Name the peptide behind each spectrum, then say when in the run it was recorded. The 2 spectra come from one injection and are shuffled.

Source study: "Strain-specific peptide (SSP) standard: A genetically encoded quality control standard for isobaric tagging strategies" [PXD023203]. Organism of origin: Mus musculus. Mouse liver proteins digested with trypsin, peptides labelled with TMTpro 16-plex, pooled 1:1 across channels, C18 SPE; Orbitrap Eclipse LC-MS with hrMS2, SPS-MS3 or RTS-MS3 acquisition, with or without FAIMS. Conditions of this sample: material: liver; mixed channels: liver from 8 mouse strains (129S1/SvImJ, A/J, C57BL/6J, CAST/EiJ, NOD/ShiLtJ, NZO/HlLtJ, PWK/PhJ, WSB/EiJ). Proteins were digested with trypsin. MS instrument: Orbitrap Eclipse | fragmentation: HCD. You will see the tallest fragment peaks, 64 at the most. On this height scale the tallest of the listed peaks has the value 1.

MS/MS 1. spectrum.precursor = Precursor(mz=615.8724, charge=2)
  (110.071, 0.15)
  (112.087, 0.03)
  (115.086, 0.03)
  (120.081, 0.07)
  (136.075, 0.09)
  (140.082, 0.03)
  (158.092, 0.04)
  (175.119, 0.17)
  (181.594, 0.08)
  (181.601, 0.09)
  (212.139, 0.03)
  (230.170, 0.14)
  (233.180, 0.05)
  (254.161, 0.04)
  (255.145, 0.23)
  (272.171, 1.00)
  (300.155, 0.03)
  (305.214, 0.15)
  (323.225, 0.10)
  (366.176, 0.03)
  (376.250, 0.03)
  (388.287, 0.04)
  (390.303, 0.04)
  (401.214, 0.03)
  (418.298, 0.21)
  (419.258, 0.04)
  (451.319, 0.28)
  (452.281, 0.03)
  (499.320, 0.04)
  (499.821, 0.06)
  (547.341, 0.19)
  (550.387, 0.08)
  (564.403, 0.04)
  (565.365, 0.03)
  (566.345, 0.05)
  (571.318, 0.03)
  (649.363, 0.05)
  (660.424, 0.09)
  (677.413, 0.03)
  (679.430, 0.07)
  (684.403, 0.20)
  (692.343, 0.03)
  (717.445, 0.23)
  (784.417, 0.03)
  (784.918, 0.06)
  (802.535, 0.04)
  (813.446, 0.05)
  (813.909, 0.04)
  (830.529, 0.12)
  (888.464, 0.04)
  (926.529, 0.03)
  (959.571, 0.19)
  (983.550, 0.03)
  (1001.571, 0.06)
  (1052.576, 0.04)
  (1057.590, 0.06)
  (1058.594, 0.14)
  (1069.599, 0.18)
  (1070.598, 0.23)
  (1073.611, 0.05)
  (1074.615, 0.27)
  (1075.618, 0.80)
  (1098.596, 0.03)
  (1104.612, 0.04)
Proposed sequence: [TMTpro]-LEIGLEPR - 99%
Peak labels:
112.087	R-NH3 immonium
158.092	y1-NH3
175.119	y1
254.161	y2-H2O
255.145	y2-NH3
272.171	y2
300.155	internal EIG
305.214	intact tag
390.303	a1
401.214	y3
418.298	b1
547.341	b2
571.318	y5
660.424	b3
684.403	y6
717.445	b4
802.535	a5
813.446	y7
830.529	b5
959.571	b6
tR = 80.7 min

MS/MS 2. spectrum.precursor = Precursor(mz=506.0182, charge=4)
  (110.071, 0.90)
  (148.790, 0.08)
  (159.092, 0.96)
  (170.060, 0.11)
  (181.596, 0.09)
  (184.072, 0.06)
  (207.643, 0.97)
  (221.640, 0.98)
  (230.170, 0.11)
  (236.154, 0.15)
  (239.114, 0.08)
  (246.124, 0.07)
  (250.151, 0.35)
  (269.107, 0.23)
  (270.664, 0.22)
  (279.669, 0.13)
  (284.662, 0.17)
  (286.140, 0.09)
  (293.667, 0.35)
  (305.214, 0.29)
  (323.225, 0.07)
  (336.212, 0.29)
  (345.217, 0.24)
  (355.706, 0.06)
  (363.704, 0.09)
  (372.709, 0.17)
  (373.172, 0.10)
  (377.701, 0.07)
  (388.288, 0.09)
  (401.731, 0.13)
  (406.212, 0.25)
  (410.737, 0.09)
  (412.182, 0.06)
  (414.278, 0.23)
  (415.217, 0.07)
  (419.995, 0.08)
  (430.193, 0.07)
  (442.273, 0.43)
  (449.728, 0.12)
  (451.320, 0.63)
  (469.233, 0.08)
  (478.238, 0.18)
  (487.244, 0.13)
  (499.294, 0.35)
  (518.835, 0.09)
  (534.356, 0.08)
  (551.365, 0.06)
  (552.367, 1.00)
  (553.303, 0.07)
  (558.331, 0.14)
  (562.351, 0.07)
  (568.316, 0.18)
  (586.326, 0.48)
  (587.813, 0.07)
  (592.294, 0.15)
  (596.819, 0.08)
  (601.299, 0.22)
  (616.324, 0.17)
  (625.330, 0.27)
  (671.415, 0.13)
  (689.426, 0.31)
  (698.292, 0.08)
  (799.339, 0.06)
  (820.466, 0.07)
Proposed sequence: [TMTpro]-HGSWGSGLDMHTK[TMTpro] - 99%
Peak labels:
110.071	H immonium
159.092	W immonium
221.640	b1^2
239.114	internal HT
250.151	b2^2
269.107	internal MH
284.662	b3-H2O^2
286.140	internal GLD
293.667	b3^2
305.214	intact tag
336.212	y3-H2O^2
345.217	y3^2
373.172	internal SGLD
377.701	b4-H2O^2
401.731	y4-H2O^2
406.212	b5-H2O^2
410.737	y4^2
414.278	a1
415.217	b5^2
442.273	b1
449.728	b6-H2O^2
451.320	y1
478.238	b7-H2O^2
487.244	b7^2
499.294	b2
534.356	y2-H2O
552.367	y2
553.303	y7^2
558.331	a3
568.316	b3-H2O
586.326	b3
587.813	y8-H2O^2
592.294	b9-H2O^2
596.819	y8^2
601.299	b9^2
616.324	y9-H2O^2
625.330	y9^2
671.415	y3-H2O
689.426	y3
820.466	y4
tR = 46.7 min